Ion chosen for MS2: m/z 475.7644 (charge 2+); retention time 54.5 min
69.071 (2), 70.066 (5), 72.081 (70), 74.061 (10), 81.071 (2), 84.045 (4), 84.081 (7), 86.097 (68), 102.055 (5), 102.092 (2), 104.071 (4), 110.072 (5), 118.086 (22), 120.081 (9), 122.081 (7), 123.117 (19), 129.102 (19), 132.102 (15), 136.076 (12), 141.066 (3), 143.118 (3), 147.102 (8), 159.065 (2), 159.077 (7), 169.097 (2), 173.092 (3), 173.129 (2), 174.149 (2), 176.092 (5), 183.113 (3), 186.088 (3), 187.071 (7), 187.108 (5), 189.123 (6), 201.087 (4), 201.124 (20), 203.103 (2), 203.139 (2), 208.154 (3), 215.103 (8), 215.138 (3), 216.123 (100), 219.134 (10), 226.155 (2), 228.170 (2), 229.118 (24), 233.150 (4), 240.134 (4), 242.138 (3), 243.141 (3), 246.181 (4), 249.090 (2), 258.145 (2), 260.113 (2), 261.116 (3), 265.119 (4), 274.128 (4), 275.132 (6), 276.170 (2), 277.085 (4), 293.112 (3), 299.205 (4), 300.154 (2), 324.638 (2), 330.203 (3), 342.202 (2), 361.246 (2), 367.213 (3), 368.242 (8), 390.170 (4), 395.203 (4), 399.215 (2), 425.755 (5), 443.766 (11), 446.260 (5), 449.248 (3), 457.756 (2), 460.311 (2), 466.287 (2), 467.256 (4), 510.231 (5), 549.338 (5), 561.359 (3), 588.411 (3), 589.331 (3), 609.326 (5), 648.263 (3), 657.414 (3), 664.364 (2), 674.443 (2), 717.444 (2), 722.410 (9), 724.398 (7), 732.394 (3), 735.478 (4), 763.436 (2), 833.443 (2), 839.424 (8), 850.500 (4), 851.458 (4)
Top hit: VELYAEKV, probability 99%
Modifications: none; Calculated mass: 949.5120 Da; Mass error: +2.3 ppm; Intensity explained: 37%; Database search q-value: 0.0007; Protein: Small ribosomal subunit protein uS3 (RPS3, P23396); Neutral mass: 949.514 Da
Peak labels:
* 72.081 = immonium V
* 84.045 = immonium E-H2O
* 84.081 = immonium K-NH3
* 86.097 = immonium L/I
* 102.055 = immonium E
* 118.086 = y1+
* 136.076 = immonium Y
* 201.124 = a2+
* 228.170 = y2-H2O+
* 229.118 = b2+
* 246.181 = y2+
* 342.202 = b3+
* 446.260 = y4+
* 467.256 = p-NH3++
* 609.326 = y5+
* 722.410 = y6+
* 833.443 = b7+
* 851.458 = y7+

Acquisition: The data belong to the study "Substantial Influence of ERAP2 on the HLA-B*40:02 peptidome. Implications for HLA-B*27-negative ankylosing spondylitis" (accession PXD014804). The sample derives from Homo sapiens. Sample details: strain: HMy2.C1R transfected with HLA-B*40:02; material: B lymphoblastoid cells; extract: HLA class I-bound peptides (W6/32 immunoaffinity, acid elution). No digest: the peptides were measured without adding a protease. Which instrument and fragmentation? Q Exactive and HCD.